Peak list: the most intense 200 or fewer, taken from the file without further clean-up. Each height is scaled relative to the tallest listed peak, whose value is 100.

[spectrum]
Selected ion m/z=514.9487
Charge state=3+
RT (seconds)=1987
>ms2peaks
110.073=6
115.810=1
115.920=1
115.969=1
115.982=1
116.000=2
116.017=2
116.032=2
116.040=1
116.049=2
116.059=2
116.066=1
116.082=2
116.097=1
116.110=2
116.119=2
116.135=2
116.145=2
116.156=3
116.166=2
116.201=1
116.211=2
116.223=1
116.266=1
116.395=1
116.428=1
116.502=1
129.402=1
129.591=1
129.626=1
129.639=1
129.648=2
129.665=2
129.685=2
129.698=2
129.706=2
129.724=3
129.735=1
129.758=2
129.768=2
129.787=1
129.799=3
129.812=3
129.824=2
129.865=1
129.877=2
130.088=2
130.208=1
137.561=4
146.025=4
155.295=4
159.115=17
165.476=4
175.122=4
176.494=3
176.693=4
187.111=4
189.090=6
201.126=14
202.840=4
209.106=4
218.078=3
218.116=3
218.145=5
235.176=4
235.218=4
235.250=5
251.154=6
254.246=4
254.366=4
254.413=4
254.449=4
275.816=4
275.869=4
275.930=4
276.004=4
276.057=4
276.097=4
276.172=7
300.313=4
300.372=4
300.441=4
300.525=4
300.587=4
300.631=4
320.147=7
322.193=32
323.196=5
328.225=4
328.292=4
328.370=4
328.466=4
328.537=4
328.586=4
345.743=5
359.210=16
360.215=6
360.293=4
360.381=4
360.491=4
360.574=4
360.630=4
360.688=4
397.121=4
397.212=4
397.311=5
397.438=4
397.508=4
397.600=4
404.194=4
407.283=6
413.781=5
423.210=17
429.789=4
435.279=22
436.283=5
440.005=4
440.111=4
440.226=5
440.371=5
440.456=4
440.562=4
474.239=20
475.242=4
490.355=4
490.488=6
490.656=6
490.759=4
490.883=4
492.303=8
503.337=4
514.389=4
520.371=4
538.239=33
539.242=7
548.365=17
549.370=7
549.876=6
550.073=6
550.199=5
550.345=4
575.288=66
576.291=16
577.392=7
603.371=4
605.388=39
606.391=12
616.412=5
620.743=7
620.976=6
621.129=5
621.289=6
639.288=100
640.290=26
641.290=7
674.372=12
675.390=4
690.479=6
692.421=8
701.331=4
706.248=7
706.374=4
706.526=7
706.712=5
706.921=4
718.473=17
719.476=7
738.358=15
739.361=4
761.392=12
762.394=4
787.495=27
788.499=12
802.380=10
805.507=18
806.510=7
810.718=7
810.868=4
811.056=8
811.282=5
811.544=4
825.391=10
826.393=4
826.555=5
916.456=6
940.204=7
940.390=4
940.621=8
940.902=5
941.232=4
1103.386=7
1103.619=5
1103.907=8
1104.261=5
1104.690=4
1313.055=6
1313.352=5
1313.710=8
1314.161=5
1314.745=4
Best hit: IAHLLGLSVTDM[Oxidation]TR
Est. probability: 99%
Molecular formula: C66H115N19O21S
Calculated monoisotopic mass: 1541.8236 Da
Share of listed intensity explained: 51%
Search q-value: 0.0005
Neutral mass: 1541.824 Da
Explained peaks: Imm-H (110.073) | y1+ (175.122) | b4++ (218.145) | y2+ (276.172) | y5++ (320.147) | b3+ (322.193) | b3+ isotope (323.196) | y3-CH4SO+ (359.210) | y3-CH4SO+ isotope (360.215) | y7-H2O++ (404.194) | a4+ (407.283) | y3+ (423.210) | b4+ (435.279) | b4+ isotope (436.283) | y4-CH4SO+ (474.239) | y4-CH4SO+ isotope (475.242) | a5+ (520.371) | y4+ (538.239) | y4+ isotope (539.242) | b5+ (548.365) | b5+ isotope (549.370) | y5-CH4SO+ (575.288) | y5-CH4SO+ isotope (576.291) | a6+ (577.392) | b6+ (605.388) | b6+ isotope (606.391) | y5+ (639.288) | y5+ isotope (640.290) | y5+ 2nd isotope (641.290) | a7+ (690.479) | b7+ (718.473) | b7+ isotope (719.476) | y6+ (738.358) | y6+ isotope (739.361) | y7-CH4SO+ (761.392) | y7-CH4SO+ isotope (762.394) | b8-H2O+ (787.495) | b8-H2O+ isotope (788.499) | b8+ (805.507) | b8+ isotope (806.510) | y7+ (825.391) | y7+ isotope (826.393)

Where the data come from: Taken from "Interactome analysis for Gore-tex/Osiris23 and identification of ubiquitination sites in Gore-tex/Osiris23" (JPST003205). organism=Drosophila melanogaster. Sample details: strain: Schneider 2 (S2) cells; material: cultured cells; medium: Sf-900II serum-free medium. The digestion used trypsin.